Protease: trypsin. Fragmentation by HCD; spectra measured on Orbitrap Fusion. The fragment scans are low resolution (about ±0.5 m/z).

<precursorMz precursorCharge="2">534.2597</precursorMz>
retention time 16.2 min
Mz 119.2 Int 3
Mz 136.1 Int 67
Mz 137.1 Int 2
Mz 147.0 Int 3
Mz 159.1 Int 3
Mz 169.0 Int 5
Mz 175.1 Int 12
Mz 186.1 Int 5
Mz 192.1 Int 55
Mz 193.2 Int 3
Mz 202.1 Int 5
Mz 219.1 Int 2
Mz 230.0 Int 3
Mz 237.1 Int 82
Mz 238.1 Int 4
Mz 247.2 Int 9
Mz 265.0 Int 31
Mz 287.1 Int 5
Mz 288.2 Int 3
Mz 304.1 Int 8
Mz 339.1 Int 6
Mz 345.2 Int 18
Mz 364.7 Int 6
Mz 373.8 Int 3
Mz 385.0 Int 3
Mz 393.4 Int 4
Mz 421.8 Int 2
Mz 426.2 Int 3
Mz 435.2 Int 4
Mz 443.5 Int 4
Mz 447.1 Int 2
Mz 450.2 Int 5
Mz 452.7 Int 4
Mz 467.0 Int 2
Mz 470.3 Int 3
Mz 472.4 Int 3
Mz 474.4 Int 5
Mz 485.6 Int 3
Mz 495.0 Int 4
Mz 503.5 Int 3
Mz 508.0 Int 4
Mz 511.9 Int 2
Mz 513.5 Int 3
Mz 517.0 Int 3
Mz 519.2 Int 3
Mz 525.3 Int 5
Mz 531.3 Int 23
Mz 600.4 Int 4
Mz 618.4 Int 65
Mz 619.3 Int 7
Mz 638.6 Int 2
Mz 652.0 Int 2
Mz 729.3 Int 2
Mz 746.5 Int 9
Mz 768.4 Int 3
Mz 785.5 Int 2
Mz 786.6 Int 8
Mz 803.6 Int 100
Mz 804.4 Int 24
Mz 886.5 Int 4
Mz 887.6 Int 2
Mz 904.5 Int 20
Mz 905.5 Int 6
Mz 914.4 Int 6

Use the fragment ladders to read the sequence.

Precursor m/z = 534.2597, charge = 2+, neutral mass = 1066.505 Da.

y ladder from the C-terminus, baseline water + proton = 19.018:
y1 175.1: +156.1 = R
y3 345.2: +170.1 = a mass that would fit A + V, or G + L/I
y4 474.4: +129.2 = E
y5 531.3: +56.9 = G
y6 618.4: +87.1 = S
y7 746.5: +128.1 = K/Q
y8 803.6: +57.1 = G
y9 904.5: +100.9 = T
Last y ion to whole peptide (MH+): 163.0 = Y

b series, reading in from the N-terminus, initial value a proton (1.007):
b2 265.0: +264.0 = a mass that would fit T + Y
b4 450.2: +185.2 = a mass that would fit A + N, or G + K/Q

These singly charged ions give only part of the sequence: YTG(K/Q)SGE[170.1]R.

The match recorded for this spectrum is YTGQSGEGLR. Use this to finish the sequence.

170.1 Da is GL, whose residues add up to 170.106.
Its calculated mass is 1066.504 Da, and the precursor gives 1066.505.

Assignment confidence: near certain
Peak labels: 175.1 y1, 237.1 a2, 247.2 b2-H2O, 265.0 b2, 304.1 b3-H2O, 345.2 y3, 450.2 b4, 452.7 y9++, 474.4 y4, 519.2 b5-H2O, 531.3 y5, 600.4 y6-H2O, 618.4 y6, 619.3 y6 iso1, 746.5 y7, 785.5 y8-H2O, 803.6 y8, 804.4 y8 iso1, 886.5 y9-H2O, 887.6 y9-H2O iso1, 904.5 y9, 905.5 y9 iso1